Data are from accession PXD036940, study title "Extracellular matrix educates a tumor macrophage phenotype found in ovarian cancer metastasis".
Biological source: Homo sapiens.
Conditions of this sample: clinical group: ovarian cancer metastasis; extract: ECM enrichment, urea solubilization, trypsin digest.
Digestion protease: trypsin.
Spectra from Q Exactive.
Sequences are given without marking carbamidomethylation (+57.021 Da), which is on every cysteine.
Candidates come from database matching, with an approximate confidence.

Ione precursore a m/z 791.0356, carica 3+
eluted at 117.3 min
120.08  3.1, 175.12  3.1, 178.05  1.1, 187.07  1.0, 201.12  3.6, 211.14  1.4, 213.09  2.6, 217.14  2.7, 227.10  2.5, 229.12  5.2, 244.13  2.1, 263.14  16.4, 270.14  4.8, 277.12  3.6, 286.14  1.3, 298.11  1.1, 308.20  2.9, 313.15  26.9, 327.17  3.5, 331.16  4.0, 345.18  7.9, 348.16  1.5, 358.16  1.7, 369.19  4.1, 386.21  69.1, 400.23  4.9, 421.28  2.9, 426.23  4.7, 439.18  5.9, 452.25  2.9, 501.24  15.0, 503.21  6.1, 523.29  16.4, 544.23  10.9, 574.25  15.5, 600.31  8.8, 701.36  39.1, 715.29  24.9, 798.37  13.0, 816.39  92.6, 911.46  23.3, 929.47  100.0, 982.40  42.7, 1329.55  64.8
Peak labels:
175.12  y1+ +R
386.21  y3+ +PN
501.24  y4+ +D
600.31  y5+ +V
701.36  y6+ +T
816.39  y7+ +D
929.47  y8+ +L
229.12  b2+ +VE
358.16  b3+ +E
544.23  b5+ +GE
982.40  b9+
1329.55  b12+ +FEA
369.19  y3-NH3+
798.37  y7-H2O+
911.46  y8-H2O+
201.12  a2+
187.07  internal-EG
213.09  internal-PD
227.10  internal-EP
277.12  internal-EF
348.16  internal-FEA
439.18  internal-EPDP
503.21  internal-PEFE
574.25  internal-PEFEA
715.29  internal-PDPEFE
120.08  imm(F)
Possible identities: {"VEEGEPDPEFEAILDTVDPNR": "99%"}
Modified residues: none
Chemical formula: C102H155N25O40
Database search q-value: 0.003
From protein: Spectrin alpha chain, non-erythrocytic 1 (SPTAN1, Q13813)
Protein positions: 2362-2382
Termini: one end was not made by the enzyme
Order not shown by the fragments: V1-E2, G4-E5, P6-E9, F10-A12, P19-N20